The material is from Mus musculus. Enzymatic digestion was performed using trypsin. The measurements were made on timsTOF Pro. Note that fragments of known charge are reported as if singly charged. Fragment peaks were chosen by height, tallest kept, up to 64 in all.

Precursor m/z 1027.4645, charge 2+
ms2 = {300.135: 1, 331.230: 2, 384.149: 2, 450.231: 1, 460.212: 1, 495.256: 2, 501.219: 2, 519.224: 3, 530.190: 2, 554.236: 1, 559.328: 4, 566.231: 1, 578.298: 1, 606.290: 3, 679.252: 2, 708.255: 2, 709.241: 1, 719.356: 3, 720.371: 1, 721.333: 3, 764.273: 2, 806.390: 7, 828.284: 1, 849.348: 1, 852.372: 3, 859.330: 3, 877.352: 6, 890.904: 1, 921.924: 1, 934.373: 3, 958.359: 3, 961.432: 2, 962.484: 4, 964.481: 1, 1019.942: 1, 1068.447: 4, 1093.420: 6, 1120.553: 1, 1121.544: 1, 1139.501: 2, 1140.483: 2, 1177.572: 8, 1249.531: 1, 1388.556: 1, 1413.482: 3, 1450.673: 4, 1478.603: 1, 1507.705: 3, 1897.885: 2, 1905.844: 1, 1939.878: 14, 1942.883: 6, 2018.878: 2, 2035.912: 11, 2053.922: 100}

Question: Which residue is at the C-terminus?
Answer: Lysine (K)

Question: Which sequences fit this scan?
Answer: NPDGYC[Carbamidomethyl]GLGGTGVSC[Carbamidomethyl]PMAIK [secure]

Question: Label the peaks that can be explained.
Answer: y3 at 331.230; b4 at 384.149; b5-NH3 at 530.190; y5 at 559.328; y6 at 719.356; b7 at 764.273; y7 at 806.390; b8-H2O at 859.330; b8 at 877.352; y18^2 at 921.924; b9 at 934.373; y19-H2O^2 at 961.432; y9 at 962.484; y11 at 1120.553; y12 at 1177.572; y15 at 1507.705; y19 at 1939.878; prec at 2053.922

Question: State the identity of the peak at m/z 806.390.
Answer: The m/z 806.390 peak is y7, meaning the last 7 residues (SCPMAIK), charge 1+.

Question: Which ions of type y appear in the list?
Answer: y3, y5, y6, y7, y9, y11, y12, y15, y18 and y19.

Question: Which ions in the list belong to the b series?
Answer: b4, b7, b8 and b9.